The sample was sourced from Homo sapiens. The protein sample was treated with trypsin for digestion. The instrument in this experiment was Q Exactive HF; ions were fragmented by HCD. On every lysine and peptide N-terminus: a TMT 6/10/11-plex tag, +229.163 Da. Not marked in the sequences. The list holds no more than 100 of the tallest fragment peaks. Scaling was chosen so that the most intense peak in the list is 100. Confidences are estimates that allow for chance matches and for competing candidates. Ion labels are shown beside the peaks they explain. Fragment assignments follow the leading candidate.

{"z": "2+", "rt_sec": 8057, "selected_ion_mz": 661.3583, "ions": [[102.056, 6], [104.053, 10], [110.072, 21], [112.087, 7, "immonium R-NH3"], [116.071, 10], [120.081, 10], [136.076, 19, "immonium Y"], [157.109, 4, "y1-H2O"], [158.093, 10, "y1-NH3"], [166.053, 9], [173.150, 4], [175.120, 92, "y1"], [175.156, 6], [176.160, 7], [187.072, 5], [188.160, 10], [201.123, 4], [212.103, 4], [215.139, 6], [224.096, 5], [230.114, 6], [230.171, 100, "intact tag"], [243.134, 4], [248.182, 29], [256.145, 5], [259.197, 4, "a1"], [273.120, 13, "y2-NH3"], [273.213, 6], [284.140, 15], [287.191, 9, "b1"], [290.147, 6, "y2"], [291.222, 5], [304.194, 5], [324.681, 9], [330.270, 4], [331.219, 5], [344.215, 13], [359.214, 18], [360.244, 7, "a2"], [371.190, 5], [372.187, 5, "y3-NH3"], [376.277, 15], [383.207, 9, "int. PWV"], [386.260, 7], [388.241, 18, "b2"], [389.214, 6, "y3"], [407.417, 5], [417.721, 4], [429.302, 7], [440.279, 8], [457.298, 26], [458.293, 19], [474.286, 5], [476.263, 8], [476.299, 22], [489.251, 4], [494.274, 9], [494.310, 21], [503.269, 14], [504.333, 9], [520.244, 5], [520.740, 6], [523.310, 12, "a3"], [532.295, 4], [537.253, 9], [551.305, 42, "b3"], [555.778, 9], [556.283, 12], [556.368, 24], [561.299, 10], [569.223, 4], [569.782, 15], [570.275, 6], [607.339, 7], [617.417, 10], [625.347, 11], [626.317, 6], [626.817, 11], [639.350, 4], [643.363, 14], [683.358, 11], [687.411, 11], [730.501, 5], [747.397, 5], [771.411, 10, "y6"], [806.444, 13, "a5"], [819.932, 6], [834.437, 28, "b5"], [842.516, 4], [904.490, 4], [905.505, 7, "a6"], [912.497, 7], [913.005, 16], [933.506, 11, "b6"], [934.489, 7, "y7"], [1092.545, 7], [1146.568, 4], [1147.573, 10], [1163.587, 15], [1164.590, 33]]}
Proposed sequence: GTYPWVVDR
Conf.: confident
Molecular formula: C59[13C]4H93N14[15N]O16
Monoisotopic mass: 1320.7029 Da
Precursor error: -0.7 ppm
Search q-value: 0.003
Protein: Transmembrane protein 104 (TMEM104, Q8NE00)
Residues: 389-397
Taxon: Homo sapiens
Observed mass: 1320.702 Da
Cleavage: one end was not made by the enzyme
Stretches of unproven order: P4-W5